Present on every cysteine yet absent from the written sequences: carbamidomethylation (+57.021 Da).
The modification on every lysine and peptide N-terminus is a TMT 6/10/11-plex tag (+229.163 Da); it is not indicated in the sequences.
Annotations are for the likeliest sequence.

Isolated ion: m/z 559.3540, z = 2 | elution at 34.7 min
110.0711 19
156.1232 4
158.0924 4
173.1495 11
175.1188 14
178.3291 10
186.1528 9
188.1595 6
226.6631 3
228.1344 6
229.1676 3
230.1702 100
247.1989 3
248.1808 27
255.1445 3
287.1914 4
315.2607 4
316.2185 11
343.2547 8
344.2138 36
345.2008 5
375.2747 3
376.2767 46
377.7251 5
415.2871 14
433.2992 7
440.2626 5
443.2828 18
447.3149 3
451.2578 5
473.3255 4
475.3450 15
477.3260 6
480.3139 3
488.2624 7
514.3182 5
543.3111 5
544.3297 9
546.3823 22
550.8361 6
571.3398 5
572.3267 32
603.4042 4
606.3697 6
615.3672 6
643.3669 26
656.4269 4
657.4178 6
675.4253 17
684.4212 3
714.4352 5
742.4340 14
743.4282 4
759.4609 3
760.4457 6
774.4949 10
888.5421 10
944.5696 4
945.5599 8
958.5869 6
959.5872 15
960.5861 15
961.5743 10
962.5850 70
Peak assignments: 376.2767 -> y1, 475.3450 -> y2, 546.3823 -> y3, 603.4042 -> y4, 572.3267 -> b4, 643.3669 -> b5, 742.4340 -> b6, 714.4352 -> y5-H2O, 544.3297 -> a4, 615.3672 -> a5, 550.8361 -> precursor-NH3 2+, 228.1344 -> int(GAV), 230.1702 -> intact tag
Assignment: VGEGAVK
Conf.: 90%
PTMs: only the fixed ones; Theoretical neutral mass: 1116.6909 Da; Precursor mass error: +2.3 ppm; Share of listed intensity explained: 38%; Source protein: Protein O-mannose kinase (POMK, Q9H5K3); Location: 87-93; Species: Homo sapiens; Neutral mass: 1116.693 Da

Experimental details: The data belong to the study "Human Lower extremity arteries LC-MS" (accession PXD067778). Taxonomy: Homo sapiens. Cleavage enzyme: trypsin. MS instrument: TripleTOF 5600 | fragmentation: HCD.